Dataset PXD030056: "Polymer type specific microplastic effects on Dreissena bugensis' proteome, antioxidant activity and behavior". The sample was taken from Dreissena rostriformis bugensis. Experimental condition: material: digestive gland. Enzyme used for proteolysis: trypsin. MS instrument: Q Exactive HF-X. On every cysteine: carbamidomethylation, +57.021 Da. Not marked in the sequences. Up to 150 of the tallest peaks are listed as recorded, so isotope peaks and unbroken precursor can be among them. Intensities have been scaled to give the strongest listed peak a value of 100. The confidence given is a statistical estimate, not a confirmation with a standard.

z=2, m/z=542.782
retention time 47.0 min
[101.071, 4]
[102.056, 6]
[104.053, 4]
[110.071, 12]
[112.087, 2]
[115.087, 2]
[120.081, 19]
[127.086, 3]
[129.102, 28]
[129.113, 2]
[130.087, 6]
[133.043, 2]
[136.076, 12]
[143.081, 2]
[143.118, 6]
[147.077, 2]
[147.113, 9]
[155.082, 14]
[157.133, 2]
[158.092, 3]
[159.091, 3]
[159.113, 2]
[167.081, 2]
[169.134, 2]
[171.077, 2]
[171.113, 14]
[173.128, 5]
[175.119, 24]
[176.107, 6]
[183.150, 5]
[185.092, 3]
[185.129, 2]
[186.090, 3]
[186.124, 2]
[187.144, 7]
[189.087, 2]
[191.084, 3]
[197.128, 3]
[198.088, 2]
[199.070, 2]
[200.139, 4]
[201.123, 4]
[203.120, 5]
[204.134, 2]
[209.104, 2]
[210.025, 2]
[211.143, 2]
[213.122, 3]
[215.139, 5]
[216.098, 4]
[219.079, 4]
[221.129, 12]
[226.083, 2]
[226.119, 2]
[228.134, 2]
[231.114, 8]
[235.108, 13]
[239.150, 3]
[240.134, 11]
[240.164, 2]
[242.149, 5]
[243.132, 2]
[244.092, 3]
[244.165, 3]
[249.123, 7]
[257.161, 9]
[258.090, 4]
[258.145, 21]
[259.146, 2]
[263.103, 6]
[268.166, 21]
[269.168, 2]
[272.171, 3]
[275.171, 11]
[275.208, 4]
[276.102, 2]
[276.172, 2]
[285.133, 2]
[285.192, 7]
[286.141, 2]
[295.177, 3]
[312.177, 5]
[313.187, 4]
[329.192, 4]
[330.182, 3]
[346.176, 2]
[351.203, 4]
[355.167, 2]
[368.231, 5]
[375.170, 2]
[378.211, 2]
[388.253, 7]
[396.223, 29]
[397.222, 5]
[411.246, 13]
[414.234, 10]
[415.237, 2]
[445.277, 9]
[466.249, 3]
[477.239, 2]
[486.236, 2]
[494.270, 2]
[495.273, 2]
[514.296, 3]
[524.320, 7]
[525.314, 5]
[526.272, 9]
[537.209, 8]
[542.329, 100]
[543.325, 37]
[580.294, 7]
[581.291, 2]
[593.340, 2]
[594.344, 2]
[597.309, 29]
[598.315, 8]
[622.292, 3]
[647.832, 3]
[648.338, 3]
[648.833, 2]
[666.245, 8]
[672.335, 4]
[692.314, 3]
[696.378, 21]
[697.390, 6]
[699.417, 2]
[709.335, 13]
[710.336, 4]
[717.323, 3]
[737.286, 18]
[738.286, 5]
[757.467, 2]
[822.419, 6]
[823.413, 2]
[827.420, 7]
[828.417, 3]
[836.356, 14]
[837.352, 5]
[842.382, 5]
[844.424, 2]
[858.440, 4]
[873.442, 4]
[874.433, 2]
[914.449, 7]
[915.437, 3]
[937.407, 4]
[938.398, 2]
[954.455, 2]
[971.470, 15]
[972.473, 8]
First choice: IGSMVADVHR (near certain, 99%)
Elemental formula: C45H77N15O14S
Calculated monoisotopic mass: 1083.5495 Da
Bond coverage: 9 of 9
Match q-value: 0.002
Precursor neutral mass: 1083.549 Da
Fragment matches: 175.119 is y1; 312.177 is y2; 411.246 is y3; 526.272 is y4; 597.309 is y5; 696.378 is y6; 827.420 is y7; 914.449 is y8; 971.470 is y9; 486.236 is y9(2+); 171.113 is b2; 258.145 is b3; 158.092 is y1-NH3; 477.239 is y9-H2O(2+); 240.134 is b3-H2O; 143.118 is a2; 258.090 is internal GSM-H2O; 276.102 is internal GSM; 286.141 is internal VAD; 375.170 is internal GSMV; 104.053 is immonium M; 110.071 is immonium H; 112.087 is immonium R-NH3; 129.113 is immonium R; 259.146 is b3+i; 598.315 is y5+i; 828.417 is y7+i; 972.473 is y9+i